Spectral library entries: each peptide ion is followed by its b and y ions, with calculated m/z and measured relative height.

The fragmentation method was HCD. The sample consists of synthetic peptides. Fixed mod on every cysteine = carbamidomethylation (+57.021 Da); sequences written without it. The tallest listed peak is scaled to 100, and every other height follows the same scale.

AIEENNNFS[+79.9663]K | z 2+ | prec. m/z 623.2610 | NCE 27
Peak: 147.1128 / 12 "y1"
Peak: 185.1284 / 100 "b2"
Peak: 314.1112 / 11 "y2"
Peak: 314.1711 / 22 "b3"
Peak: 461.1796 / 7 "y3"
Peak: 531.2004 / 8 "y8^2"
Peak: 557.2566 / 6 "b5"
Peak: 689.2654 / 12 "y5"
Peak: 803.3083 / 32 "y6"
Peak: 932.3510 / 36 "y7"
Peak: 1061.3936 / 80 "y8"

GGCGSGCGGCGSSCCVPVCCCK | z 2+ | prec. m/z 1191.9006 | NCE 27
Peak: 307.1435 / 4 "y2"
Peak: 419.1343 / 1 "b5"
Peak: 467.1741 / 7 "y3"
Peak: 627.2048 / 19 "y4"
Peak: 636.1865 / 2 "b7"
Peak: 726.2732 / 3 "y5"
Peak: 823.3259 / 100 "y6"
Peak: 910.2600 / 2 "b10"
Peak: 922.3943 / 7 "y7"
Peak: 954.3264 / 1 "y16^2"
Peak: 982.8370 / 4 "y17^2"
Peak: 1026.3530 / 2 "y18^2"
Peak: 1054.3135 / 2 "b12"
Peak: 1054.8638 / 2 "y19^2"
Peak: 1082.4250 / 5 "y8"
Peak: 1134.8792 / 2 "y20^2"
Peak: 1242.4557 / 5 "y9"
Peak: 1301.3762 / 2 "b14"
Peak: 1329.4877 / 7 "y10"
Peak: 1416.5197 / 4 "y11"
Peak: 1473.5411 / 9 "y12"
Peak: 1560.4752 / 12 "b16"
Peak: 1633.5718 / 3 "y13"
Peak: 1690.5933 / 3 "y14"
Peak: 1747.6147 / 5 "y15"
Peak: 1756.5964 / 4 "b18"

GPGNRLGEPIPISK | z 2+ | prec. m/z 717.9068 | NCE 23
Peak: 147.1128 / 8 "y1"
Peak: 234.1448 / 37 "y2"
Peak: 347.2289 / 1 "y3"
Peak: 439.7276 / 2 "b9^2"
Peak: 444.2816 / 100 "y4"
Peak: 496.2696 / 7 "b10^2"
Peak: 544.7960 / 16 "b11^2"
Peak: 595.3311 / 3 "b6"
Peak: 601.3380 / 16 "b12^2"
Peak: 612.3589 / 2 "y11^2"
Peak: 640.8697 / 5 "y12^2"
Peak: 644.8541 / 17 "b13^2"
Peak: 652.3525 / 2 "b7"
Peak: 654.4185 / 19 "y6"
Peak: 781.3951 / 21 "b8"
Peak: 840.4825 / 2 "y8"
Peak: 878.4479 / 1 "b9"
Peak: 953.5666 / 2 "y9"
Peak: 991.5320 / 61 "b10"
Peak: 1088.5847 / 1 "b11"
Peak: 1201.6688 / 15 "b12"
Peak: 1288.7008 / 4 "b13"

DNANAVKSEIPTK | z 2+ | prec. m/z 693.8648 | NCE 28
Peak: 147.1128 / 14 "y1"
Peak: 230.0771 / 22 "b2"
Peak: 248.1605 / 9 "y2"
Peak: 301.1143 / 11 "b3"
Peak: 345.2133 / 100 "y3"
Peak: 415.1572 / 8 "b4"
Peak: 458.2973 / 15 "y4"
Peak: 486.1943 / 24 "b5"
Peak: 486.7899 / 1 "y9^2"
Peak: 543.8113 / 13 "y10^2"
Peak: 579.3299 / 18 "y11^2"
Peak: 585.2627 / 11 "b6"
Peak: 587.3399 / 3 "y5"
Peak: 636.3513 / 22 "y12^2"
Peak: 674.3719 / 21 "y6"
Peak: 800.3897 / 2 "b8"
Peak: 802.4669 / 22 "y7"
Peak: 901.5353 / 15 "y8"
Peak: 929.4323 / 14 "b9"
Peak: 972.5724 / 11 "y9"
Peak: 1042.5164 / 23 "b10"
Peak: 1086.6154 / 8 "y10"
Peak: 1157.6525 / 3 "y11"
Peak: 1240.6168 / 2 "b12"

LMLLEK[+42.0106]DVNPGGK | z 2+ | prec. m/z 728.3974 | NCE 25
Peak: 147.1128 / 21 "y1"
Peak: 204.1343 / 5 "y2"
Peak: 245.1318 / 54 "b2"
Peak: 358.2085 / 100 "y4"
Peak: 471.3000 / 6 "b4"
Peak: 472.2514 / 23 "y5"
Peak: 493.2511 / 11 "y9^2"
Peak: 549.7931 / 28 "y10^2"
Peak: 571.3198 / 12 "y6"
Peak: 600.3425 / 5 "b5"
Peak: 606.3351 / 52 "y11^2"
Peak: 671.8554 / 10 "y12^2"
Peak: 686.3468 / 36 "y7"
Peak: 770.4481 / 12 "b6"
Peak: 856.4523 / 53 "y8"
Peak: 885.4750 / 13 "b7"
Peak: 984.5435 / 14 "b8"
Peak: 985.4949 / 75 "y9"
Peak: 1098.5790 / 65 "y10"
Peak: 1211.6631 / 31 "y11"

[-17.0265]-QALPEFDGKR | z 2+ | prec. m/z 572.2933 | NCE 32
Peak: 175.1190 / 5 "y1"
Peak: 296.1605 / 2 "b3"
Peak: 360.2354 / 10 "y3"
Peak: 393.2133 / 1 "b4"
Peak: 424.7167 / 100 "y7^2"
Peak: 475.2623 / 7 "y4"
Peak: 481.2587 / 5 "y8^2"
Peak: 622.3307 / 19 "y5"
Peak: 751.3734 / 13 "y6"
Peak: 848.4261 / 34 "y7"

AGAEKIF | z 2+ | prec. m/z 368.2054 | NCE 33
Peak: 129.0659 / 100 "b2"
Peak: 166.0863 / 68 "y1"
Peak: 200.1030 / 11 "b3"
Peak: 279.1703 / 14 "y2"
Peak: 304.1761 / 5 "y5^2"
Peak: 329.1456 / 9 "b4"
Peak: 407.2653 / 30 "y3"
Peak: 457.2405 / 4 "b5"
Peak: 536.3079 / 24 "y4"
Peak: 570.3246 / 9 "b6"
Peak: 607.3450 / 3 "y5"
Peak: 664.3665 / 14 "y6"

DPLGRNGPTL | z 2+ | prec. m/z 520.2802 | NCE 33
Peak: 132.1019 / 19 "y1"
Peak: 213.0870 / 38 "b2"
Peak: 233.1496 / 2 "y2"
Peak: 326.1711 / 15 "b3"
Peak: 327.1719 / 1 "b6^2"
Peak: 330.2024 / 9 "y3"
Peak: 355.6826 / 9 "b7^2"
Peak: 383.1925 / 2 "b4"
Peak: 387.2238 / 2 "y4"
Peak: 404.2090 / 9 "b8^2"
Peak: 414.2403 / 4 "y8^2"
Peak: 454.7329 / 10 "b9^2"
Peak: 462.7667 / 35 "y9^2"
Peak: 539.2936 / 4 "b5"
Peak: 653.3365 / 2 "b6"
Peak: 657.3679 / 6 "y6"
Peak: 710.3580 / 16 "b7"
Peak: 714.3893 / 100 "y7"
Peak: 827.4734 / 41 "y8"
Peak: 908.4584 / 6 "b9"

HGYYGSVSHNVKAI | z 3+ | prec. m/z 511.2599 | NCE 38
Peak: 132.1019 / 67 "y1"
Peak: 195.0876 / 86 "b2"
Peak: 203.1390 / 37 "y2"
Peak: 289.6215 / 2 "b5^2"
Peak: 331.2340 / 18 "y3"
Peak: 341.2057 / 10 "y6^2"
Peak: 358.1510 / 45 "b3"
Peak: 384.7218 / 8 "y7^2"
Peak: 430.3024 / 5 "y4"
Peak: 494.7172 / 38 "b9^2"
Peak: 521.2143 / 22 "b4"
Peak: 544.3453 / 6 "y5"
Peak: 551.7387 / 100 "b10^2"
Peak: 578.2358 / 27 "b5"
Peak: 601.2729 / 28 "b11^2"
Peak: 665.2678 / 46 "b6"
Peak: 700.8389 / 6 "b13^2"
Peak: 764.3362 / 15 "b7"
Peak: 768.4363 / 7 "y7"
Peak: 851.3682 / 31 "b8"
Peak: 988.4272 / 4 "b9"
Peak: 1102.4701 / 4 "b10"
Peak: 1174.6215 / 2 "y11"

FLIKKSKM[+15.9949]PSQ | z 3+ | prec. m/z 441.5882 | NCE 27
Peak: 147.0764 / 51 "y1"
Peak: 234.1084 / 6 "y2"
Peak: 261.1598 / 53 "b2"
Peak: 331.1612 / 16 "y3"
Peak: 359.2365 / 1 "b6^2"
Peak: 374.2438 / 3 "b3"
Peak: 411.2129 / 8 "y7^2"
Peak: 423.2840 / 4 "b7^2"
Peak: 475.2604 / 27 "y8^2"
Peak: 478.1966 / 3 "y4"
Peak: 496.8017 / 10 "b8^2"
Peak: 531.8024 / 100 "y9^2"
Peak: 545.3281 / 4 "b9^2"
Peak: 588.3445 / 43 "y10^2"
Peak: 588.8441 / 63 "b10^2"
Peak: 606.2916 / 2 "y5"
Peak: 630.4337 / 1 "b5"
Peak: 693.3236 / 9 "y6"
Peak: 821.4186 / 14 "y7"
Peak: 949.5135 / 2 "y8"

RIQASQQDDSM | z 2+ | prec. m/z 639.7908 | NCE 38
Peak: 150.0583 / 100 "y1"
Peak: 237.0903 / 81 "y2"
Peak: 270.1924 / 21 "b2"
Peak: 278.6637 / 8 "b5^2"
Peak: 398.2510 / 80 "b3"
Peak: 469.2881 / 68 "b4"
Peak: 556.3202 / 78 "b5"
Peak: 684.3787 / 91 "b6"
Peak: 812.4373 / 37 "b7"
Peak: 927.4643 / 59 "b8"
Peak: 1042.4912 / 98 "b9"
Peak: 1129.5232 / 15 "b10"

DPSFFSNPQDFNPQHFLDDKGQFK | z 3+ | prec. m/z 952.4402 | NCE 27
Peak: 147.1128 / 2 "y1"
Peak: 213.0870 / 14 "b2"
Peak: 294.1812 / 6 "y2"
Peak: 300.1190 / 31 "b3"
Peak: 422.2398 / 3 "y3"
Peak: 447.1874 / 10 "b4"
Peak: 479.2613 / 9 "y4"
Peak: 594.2559 / 26 "b5"
Peak: 607.3562 / 18 "y5"
Peak: 617.8144 / 2 "y10^2"
Peak: 681.2878 / 11 "b6"
Peak: 722.3832 / 12 "y6"
Peak: 730.3701 / 17 "y12^2"
Peak: 787.3915 / 6 "y13^2"
Peak: 795.3308 / 11 "b7"
Peak: 837.4101 / 6 "y7"
Peak: 860.9257 / 12 "y14^2"
Peak: 918.4392 / 6 "y15^2"
Peak: 950.4942 / 6 "y8"
Peak: 982.4685 / 3 "y16^2"
Peak: 1030.9949 / 100 "y17^2"
Peak: 1088.0164 / 19 "y18^2"
Peak: 1097.5626 / 10 "y9"
Peak: 1131.5323 / 42 "y19^2"
Peak: 1205.0665 / 49 "y20^2"
Peak: 1234.6215 / 6 "y10"
Peak: 1278.6007 / 13 "y21^2"
Peak: 1322.1168 / 12 "y22^2"
Peak: 1396.5804 / 2 "b12"
Peak: 1459.7328 / 10 "y12"
Peak: 1573.7758 / 3 "y13"
Peak: 1720.8442 / 2 "y14"

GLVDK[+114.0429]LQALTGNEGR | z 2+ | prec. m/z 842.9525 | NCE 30
Peak: 171.1128 / 11 "b2"
Peak: 175.1190 / 4 "y1"
Peak: 232.1404 / 13 "y2"
Peak: 270.1812 / 7 "b3"
Peak: 361.1830 / 7 "y3"
Peak: 385.2082 / 6 "b4"
Peak: 475.2259 / 6 "y4"
Peak: 532.2474 / 38 "y5"
Peak: 627.3461 / 19 "b5"
Peak: 633.2951 / 62 "y6"
Peak: 650.8521 / 12 "y11^2"
Peak: 708.3655 / 14 "y12^2"
Peak: 740.4301 / 27 "b6"
Peak: 746.3792 / 49 "y7"
Peak: 757.8997 / 13 "y13^2"
Peak: 814.4418 / 4 "y14^2"
Peak: 817.4163 / 78 "y8"
Peak: 868.4887 / 13 "b7"
Peak: 939.5258 / 10 "b8"
Peak: 945.4749 / 100 "y9"
Peak: 1052.6099 / 10 "b9"
Peak: 1058.5588 / 66 "y10"
Peak: 1153.6576 / 4 "b10"
Peak: 1210.6790 / 1 "b11"
Peak: 1300.6968 / 7 "y11"
Peak: 1415.7238 / 15 "y12"
Peak: 1514.7921 / 2 "y13"